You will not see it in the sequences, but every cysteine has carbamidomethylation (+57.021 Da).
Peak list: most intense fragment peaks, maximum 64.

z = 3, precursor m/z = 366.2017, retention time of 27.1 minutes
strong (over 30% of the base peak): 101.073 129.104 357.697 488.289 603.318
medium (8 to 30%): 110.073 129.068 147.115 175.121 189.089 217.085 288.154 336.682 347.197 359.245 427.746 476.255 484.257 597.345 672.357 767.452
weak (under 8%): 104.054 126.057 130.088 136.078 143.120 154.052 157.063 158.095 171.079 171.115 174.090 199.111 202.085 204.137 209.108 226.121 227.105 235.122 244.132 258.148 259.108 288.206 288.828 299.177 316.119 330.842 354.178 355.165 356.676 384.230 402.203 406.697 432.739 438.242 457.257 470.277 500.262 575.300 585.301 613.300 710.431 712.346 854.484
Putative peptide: GANSGLIHAEK 0.99
Monoisotopic mass: 1095.5673 Da
Precursor mass error: +14.6 ppm
Matched intensity: 35%
Bond coverage: 8 of 10
Neutral mass: 1095.583 Da
Residues the ladder does not order: G1-A2, A9-E10
What each peak is: y1 at 147.12; y3 at 347.20; y4 at 484.26; y5 at 597.35; y5 2+ at 299.18; y6 at 710.43; y7 at 767.45; y7 2+ at 384.23; y8 at 854.48; y8 2+ at 427.75; b2 at 129.07; y1-H2O at 129.10; y1-NH3 at 130.09; y2-H2O at 258.15; y9-NH3 2+ at 476.26; a2 at 101.07; internal NSG at 259.11; Imm-H at 110.07

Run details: Proteolysis was carried out with trypsin. MS2 spectra: HCD, acquired on Q Exactive HF-X.